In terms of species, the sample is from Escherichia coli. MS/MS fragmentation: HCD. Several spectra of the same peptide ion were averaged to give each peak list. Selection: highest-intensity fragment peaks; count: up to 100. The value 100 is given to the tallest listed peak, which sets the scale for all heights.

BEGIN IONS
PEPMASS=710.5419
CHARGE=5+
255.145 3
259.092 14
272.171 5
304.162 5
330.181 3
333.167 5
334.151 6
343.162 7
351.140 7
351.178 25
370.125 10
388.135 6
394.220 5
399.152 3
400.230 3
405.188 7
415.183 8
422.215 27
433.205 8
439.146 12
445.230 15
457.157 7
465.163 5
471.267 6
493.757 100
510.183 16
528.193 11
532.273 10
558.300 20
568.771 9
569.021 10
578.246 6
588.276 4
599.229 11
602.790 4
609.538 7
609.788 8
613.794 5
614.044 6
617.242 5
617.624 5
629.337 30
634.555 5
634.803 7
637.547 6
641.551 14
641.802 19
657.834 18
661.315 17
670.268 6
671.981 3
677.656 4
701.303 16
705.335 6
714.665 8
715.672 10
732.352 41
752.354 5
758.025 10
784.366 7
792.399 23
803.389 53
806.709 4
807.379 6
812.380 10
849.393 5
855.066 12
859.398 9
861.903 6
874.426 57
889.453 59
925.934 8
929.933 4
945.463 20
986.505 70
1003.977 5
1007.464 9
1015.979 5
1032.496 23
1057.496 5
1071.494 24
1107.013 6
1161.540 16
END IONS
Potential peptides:
* VNHAPAN(deam)AQEHEAARPSPQHQYQPPYASAQPR: 90%
Elemental formula: C153H226N50O49; Calculated mass: 3547.6730 Da; Cleavages seen: 14 of 31; Protein: Cell division protein ZipA (zipA, P77173); Order not fixed by the main ion series: V1-H3, P5-N7, A8-Q19, H20-Q21, P31-R32
Peak identities:
mz,ion
255.15,y2-NH3
272.17,y2
333.17,b3-H2O
334.15,b3-NH3
351.18,b3
394.22,a4
400.23,y3
405.19,b4-NH3
422.22,b4
445.23,y8^2+
471.27,y4
493.76,y9^2+
558.30,y5
629.34,y6
705.34,b7
758.03,b21^3+
792.40,y7
812.38,b22^3+
855.07,b23^3+
889.45,y8
986.51,y9
1003.98,b19^2+